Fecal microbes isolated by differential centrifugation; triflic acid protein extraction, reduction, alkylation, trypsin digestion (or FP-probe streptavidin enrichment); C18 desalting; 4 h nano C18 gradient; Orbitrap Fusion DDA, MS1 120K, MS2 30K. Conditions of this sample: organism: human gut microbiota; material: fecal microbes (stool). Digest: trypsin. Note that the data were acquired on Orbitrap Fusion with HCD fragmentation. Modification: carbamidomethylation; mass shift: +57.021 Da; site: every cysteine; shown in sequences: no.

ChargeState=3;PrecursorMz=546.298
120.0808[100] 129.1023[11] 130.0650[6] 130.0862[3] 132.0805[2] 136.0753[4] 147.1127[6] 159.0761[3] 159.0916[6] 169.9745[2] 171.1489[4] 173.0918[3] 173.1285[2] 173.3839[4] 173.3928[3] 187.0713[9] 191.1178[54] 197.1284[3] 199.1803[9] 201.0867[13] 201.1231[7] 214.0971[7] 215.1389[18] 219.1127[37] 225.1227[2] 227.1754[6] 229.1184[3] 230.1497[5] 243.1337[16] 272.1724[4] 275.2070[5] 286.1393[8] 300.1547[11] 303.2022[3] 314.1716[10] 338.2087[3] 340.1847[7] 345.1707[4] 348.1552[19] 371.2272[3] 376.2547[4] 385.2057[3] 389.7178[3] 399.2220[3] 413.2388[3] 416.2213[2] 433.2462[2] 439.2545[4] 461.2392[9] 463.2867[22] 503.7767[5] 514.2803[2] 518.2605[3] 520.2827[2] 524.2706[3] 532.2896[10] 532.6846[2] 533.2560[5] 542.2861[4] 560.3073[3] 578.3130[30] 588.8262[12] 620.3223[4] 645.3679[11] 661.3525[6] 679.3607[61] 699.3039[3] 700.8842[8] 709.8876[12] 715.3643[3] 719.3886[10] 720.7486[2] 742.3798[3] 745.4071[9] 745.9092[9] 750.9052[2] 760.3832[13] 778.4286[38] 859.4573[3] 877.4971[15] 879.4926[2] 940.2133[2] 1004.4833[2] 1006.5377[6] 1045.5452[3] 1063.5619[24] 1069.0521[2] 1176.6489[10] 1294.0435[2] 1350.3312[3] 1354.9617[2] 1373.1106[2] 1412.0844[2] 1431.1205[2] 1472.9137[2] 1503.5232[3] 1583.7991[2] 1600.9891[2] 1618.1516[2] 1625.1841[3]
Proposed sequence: FAELLGEVVTDSTKK [secure]
Mods: none | Calculated monoisotopic mass: 1635.8720 Da | Bonds covered: 14 of 14 | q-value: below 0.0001 | Precursor neutral mass: 1635.872 Da | Stretches of unproven order: none
Peak annotations: immonium F = 120.08, y1-H2O = 129.10, y1-NH3 = 130.09, y1 = 147.11, internal GE-CO = 159.08, internal AE-CO = 173.09, internal VT-CO = 173.13, internal GE = 187.07, a2 = 191.12, internal LL-CO = 199.18, internal AE = 201.09, internal VT = 201.12, internal EL-CO = 215.14, b2 = 219.11, internal EL-H2O = 225.12, internal LL = 227.18, internal EV = 229.12, internal TK = 230.15, internal EL = 243.13, y2 = 275.21, internal GEV = 286.14, internal LGE = 300.15, internal AEL = 314.17, y6^2 = 340.18, b3 = 348.16, y3 = 376.25, internal GEVV = 385.21, y7^2 = 389.72, internal LGEV = 399.22, internal ELLG = 413.24, a4 = 433.25, y8^2 = 439.25, b4 = 461.24, y4 = 463.29, y9^2 = 503.78, y10^2 = 532.29, y5-H2O = 560.31, y5 = 578.31, y11^2 = 588.83, y12^2 = 645.37, y6-H2O = 661.35, y6 = 679.36, y13-H2O^2 = 700.88, y13^2 = 709.89, b7-H2O = 742.38, y14^2 = 745.41, y14^2 iso1 = 745.91, b7 = 760.38, y7 = 778.43, b8 = 859.46, y8 = 877.50, y9 = 1006.54, y10-H2O = 1045.55, y10 = 1063.56, y11 = 1176.65